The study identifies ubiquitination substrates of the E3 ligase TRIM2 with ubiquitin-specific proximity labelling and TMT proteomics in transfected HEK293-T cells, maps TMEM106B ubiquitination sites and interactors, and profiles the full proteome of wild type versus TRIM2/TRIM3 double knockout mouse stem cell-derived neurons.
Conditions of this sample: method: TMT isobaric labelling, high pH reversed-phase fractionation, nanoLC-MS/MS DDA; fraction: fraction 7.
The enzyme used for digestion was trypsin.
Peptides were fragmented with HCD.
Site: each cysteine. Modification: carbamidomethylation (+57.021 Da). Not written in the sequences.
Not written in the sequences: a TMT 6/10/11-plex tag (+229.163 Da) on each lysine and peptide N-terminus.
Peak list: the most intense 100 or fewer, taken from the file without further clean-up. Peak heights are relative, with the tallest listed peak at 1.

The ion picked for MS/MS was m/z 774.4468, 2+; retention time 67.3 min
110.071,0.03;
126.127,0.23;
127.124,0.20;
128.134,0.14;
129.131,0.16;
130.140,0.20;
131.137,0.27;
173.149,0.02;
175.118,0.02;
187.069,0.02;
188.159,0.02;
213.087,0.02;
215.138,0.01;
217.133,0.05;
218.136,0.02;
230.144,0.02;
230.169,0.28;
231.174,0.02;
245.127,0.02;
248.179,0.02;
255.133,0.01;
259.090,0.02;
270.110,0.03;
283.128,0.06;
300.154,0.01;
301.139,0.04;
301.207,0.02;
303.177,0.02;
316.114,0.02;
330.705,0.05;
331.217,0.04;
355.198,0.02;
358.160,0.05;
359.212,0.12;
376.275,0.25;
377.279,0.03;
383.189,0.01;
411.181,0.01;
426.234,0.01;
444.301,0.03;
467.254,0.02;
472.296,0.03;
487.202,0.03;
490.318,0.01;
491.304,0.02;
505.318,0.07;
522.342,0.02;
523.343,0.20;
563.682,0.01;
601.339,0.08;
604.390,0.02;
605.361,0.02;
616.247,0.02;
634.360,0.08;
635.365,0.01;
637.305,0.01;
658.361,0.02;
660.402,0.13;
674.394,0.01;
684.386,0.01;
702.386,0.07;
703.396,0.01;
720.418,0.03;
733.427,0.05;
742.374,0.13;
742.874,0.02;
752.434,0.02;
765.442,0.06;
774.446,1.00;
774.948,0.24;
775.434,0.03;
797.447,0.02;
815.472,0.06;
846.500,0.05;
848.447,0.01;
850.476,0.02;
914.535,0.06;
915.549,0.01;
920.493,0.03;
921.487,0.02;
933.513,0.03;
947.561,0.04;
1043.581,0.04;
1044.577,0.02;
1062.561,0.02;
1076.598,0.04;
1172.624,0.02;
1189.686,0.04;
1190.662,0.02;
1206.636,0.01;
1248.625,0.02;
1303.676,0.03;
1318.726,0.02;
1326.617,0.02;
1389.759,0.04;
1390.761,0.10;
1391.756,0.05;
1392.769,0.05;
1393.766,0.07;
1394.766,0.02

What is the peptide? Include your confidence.
  EIETLVEEK - confident, 99%

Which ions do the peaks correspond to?
376.275 y1; 505.318 y2; 634.360 y3; 733.427 y4; 947.561 y6; 1076.598 y7; 1189.686 y8; 359.212 b1; 472.296 b2; 601.339 b3; 702.386 b4; 815.472 b5; 914.535 b6; 1043.581 b7; 1172.624 b8; 331.217 a1; 444.301 a2; 674.394 a4; 765.442 prec-H2O++; 774.446 prec++; 358.160 internal-VEE; 230.169 tag ion; 126.127 reporter ion; 127.124 reporter ion; 128.134 reporter ion; 129.131 reporter ion; 130.140 reporter ion; 131.137 reporter ion; 231.174 tag ion M+1; 377.279 y1 M+1; 635.365 y3 M+1; 703.396 b4 M+1; 774.948 prec++ M+1; 1044.577 b7 M+1

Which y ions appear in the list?
y1, y2, y3, y4, y6, y7 and y8.

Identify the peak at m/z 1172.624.
m/z 1172.624 is b8: the first 8 residues (EIETLVEE), charge 1+.

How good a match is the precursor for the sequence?
A theoretical m/z of 774.4503 puts the error at -4.5 ppm.

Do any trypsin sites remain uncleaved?
Zero missed sites.